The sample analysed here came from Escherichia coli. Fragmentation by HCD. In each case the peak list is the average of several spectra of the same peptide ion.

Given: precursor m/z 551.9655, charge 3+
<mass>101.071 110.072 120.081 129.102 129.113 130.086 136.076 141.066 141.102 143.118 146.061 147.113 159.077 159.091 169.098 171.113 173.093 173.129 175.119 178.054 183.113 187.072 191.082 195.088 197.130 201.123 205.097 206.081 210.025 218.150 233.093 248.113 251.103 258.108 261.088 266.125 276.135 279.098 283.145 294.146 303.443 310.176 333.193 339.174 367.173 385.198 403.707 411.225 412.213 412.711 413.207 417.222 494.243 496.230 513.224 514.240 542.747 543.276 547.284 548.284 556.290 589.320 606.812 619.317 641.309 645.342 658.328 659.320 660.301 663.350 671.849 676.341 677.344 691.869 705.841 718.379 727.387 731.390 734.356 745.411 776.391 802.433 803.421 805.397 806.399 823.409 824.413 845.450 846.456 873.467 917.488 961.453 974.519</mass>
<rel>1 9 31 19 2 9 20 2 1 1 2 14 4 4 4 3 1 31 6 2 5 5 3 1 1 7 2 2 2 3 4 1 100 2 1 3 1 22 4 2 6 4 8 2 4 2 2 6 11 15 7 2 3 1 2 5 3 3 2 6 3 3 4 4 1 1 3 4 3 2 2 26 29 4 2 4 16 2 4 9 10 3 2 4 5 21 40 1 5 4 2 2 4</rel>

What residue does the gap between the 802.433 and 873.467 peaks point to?
Observed difference: 71.034. Matching residue: alanine (A). Residue mass: 71.037.

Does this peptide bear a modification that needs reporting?
None.

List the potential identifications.
SIAGITHTAAWKNQR
Chance of being right: 0.99

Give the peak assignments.
101.071 → immonium Q
110.072 → immonium H
129.113 → immonium R
159.091 → immonium W
173.129 → a2
175.119 → y1
183.113 → b2-18
201.123 → b2
417.222 → y3
547.284 → y9-18^2
556.290 → y9^2
606.812 → y10^2
663.350 → y11^2
691.869 → y12^2
718.379 → y13-18^2
727.387 → y13^2
731.390 → y5
802.433 → y6
873.467 → y7
974.519 → y8

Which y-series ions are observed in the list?
y1, y3, y5, y6, y7, y8, y9, y10, y11, y12 and y13.